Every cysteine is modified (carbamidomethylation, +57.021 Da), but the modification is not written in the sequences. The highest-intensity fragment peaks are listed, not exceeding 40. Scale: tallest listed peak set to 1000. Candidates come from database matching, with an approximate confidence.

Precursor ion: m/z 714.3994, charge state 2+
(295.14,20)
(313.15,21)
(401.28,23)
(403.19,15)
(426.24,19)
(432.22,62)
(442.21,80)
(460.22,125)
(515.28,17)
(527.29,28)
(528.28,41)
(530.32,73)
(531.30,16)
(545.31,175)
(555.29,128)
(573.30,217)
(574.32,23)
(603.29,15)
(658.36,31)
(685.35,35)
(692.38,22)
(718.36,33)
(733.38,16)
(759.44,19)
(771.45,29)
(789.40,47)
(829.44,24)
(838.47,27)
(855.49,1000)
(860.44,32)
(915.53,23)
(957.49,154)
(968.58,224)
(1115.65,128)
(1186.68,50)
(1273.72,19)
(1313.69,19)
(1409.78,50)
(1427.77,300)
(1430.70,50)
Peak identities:
295.14  b4-H2O
313.15  b4
401.28  y3
432.22  a5
442.21  b5-H2O
460.22  b5
545.31  a6
555.29  b6-H2O
573.30  b6
838.47  y7-NH3
855.49  y7
968.58  y8
1115.65  y9
1186.68  y10
1273.72  y11
Match: GPSAFIPVEEILR (99%)
PTMs: none; Chemical formula: C66H106N16O19; Error: +1.6 ppm; Explained intensity: 67%; Source protein: Sestrin-2 (Sesn2, P58043); Location: 43-55; Protein's organism: Mus musculus; Precursor neutral mass: 1426.784 Da; Residues the ladder does not order: G1-P2, P7-E10, I11-R13

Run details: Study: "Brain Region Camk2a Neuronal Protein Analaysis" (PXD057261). The analysed material came from Mus musculus. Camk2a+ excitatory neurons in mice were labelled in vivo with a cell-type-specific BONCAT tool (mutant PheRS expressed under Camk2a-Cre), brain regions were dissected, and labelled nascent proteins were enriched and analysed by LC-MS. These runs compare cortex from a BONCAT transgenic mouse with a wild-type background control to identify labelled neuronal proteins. The sample: extract: BONCAT-labelled protein enrichment (DBCO beads). Digestion: trypsin. Mass spectrometer used: timsTOF Pro.